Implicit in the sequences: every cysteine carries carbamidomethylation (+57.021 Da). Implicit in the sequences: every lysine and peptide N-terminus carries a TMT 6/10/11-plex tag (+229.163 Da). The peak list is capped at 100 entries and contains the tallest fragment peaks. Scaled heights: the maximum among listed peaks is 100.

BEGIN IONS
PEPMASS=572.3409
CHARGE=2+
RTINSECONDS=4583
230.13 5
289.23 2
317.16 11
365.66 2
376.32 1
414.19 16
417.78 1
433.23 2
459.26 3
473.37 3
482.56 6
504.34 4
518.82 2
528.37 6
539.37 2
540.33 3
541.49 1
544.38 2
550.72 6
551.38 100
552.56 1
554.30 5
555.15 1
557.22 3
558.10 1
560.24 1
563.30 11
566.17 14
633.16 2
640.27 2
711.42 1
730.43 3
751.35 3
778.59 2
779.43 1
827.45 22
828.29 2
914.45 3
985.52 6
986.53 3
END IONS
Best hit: SPPEAGK (confident)
PTMs: only the fixed ones
Molecular formula: C45[13C]8H88N10[15N]2O15
Intensity explained: 31%
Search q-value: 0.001
Taxon: Rattus norvegicus
Neutral mass: 1142.667 Da
Peak annotations: 289.23 is a1; 317.16 is b1; 365.66 is y5^2; 414.19 is b2; 433.23 is y2; 504.34 is y3; 563.30 is parent-18^2; 640.27 is b4; 730.43 is y5; 751.35 is b6-17; 827.45 is y6; 828.29 is y6 iso1

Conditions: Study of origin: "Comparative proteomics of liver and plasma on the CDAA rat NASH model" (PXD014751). The sample originates from Rattus norvegicus. Experimental condition: strain: Han Wistar (RjHan:WI); time: 12 weeks on diet; diet: CDAA and CSAA animals mixed in one TMT plex. The proteins were cleaved with trypsin. The fragmentation method was CID, and the measurements were made on Orbitrap Fusion Lumos. MS2 resolution: low (0.5 m/z tolerance).